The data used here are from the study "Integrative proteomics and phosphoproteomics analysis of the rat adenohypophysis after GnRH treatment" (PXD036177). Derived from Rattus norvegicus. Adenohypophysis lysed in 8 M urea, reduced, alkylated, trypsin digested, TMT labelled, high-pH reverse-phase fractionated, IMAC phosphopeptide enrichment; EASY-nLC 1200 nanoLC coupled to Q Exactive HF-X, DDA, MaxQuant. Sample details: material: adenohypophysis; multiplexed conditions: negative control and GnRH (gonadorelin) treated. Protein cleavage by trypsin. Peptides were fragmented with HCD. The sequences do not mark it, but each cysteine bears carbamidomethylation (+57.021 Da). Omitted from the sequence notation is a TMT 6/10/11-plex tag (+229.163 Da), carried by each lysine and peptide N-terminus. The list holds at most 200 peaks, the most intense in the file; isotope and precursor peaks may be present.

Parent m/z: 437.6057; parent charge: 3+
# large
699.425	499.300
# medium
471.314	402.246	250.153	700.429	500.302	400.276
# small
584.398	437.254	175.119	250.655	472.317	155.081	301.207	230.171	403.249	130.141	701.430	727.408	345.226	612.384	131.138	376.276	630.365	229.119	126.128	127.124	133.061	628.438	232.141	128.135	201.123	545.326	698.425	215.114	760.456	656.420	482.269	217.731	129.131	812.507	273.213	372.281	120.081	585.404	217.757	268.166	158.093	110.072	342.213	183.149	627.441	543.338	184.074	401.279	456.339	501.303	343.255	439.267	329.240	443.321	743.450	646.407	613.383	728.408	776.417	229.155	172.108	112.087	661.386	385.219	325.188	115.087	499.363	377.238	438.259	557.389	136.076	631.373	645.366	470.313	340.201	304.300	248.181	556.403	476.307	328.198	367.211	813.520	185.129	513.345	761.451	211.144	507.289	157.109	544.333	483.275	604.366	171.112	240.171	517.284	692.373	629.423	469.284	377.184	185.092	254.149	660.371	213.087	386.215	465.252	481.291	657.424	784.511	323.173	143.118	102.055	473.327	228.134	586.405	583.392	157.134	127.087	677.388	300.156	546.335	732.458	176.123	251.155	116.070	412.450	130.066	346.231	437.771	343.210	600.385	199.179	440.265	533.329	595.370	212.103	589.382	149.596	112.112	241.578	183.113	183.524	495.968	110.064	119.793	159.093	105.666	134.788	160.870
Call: AVAIDLPGLGR, 99%
PTMs: only the fixed ones
Formula: C56[13C]4H104N15[15N]O16
Precursor mass error: +2.4 ppm
Bonds covered: 10 of 10
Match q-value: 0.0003
Protein: Putative protein-lysine deacylase ABHD14B (Abhd14b, Q6DGG1)
Location: 64-74
Species: Rattus norvegicus
Fragment annotation:
m/z 112.087: imm(R-NH3)
m/z 126.128: reporter ion
m/z 127.087: internal-PG-CO
m/z 127.124: reporter ion
m/z 128.135: reporter ion
m/z 129.131: reporter ion
m/z 130.141: reporter ion
m/z 131.138: reporter ion
m/z 143.118: internal-VA-CO
m/z 155.081: internal-PG
m/z 157.109: y1-H2O
m/z 157.134: internal-AI-CO
m/z 158.093: y1-NH3
m/z 171.112: internal-VA
m/z 175.119: y1
m/z 176.123: y1 13C
m/z 183.149: internal-LP-CO
m/z 185.129: internal-AI
m/z 201.123: internal-ID-CO
m/z 211.144: internal-LP
m/z 215.114: y2-NH3
m/z 228.134: internal-GLG
m/z 229.119: internal-ID
m/z 230.171: cleaved tag
m/z 232.141: y2
m/z 250.153: y5²⁺
m/z 250.655: y5²⁺ 13C
m/z 251.155: y5²⁺ 13C2
m/z 268.166: internal-LPG
m/z 273.213: a1
m/z 300.156: internal-AID
m/z 301.207: b1
m/z 325.188: internal-PGLG
m/z 328.198: y3-NH3
m/z 345.226: y3
m/z 346.231: y3 13C
m/z 372.281: a2
m/z 385.219: y4-NH3
m/z 400.276: b2
m/z 401.279: b2 13C
m/z 402.246: y4
m/z 403.249: y4 13C
m/z 443.321: a3
m/z 471.314: b3
m/z 472.317: b3 13C
m/z 482.269: y5-NH3
m/z 483.275: y5-NH3 13C
m/z 499.300: y5
m/z 500.302: y5 13C
m/z 501.303: y5 13C2
m/z 556.403: a4
m/z 584.398: b4
m/z 585.404: b4 13C
m/z 586.405: b4 13C2
m/z 612.384: y6
m/z 613.383: y6 13C
m/z 699.425: b5
m/z 700.429: b5 13C
m/z 701.430: b5 13C2
m/z 727.408: y7
m/z 728.408: y7 13C
m/z 784.511: a6
m/z 812.507: b6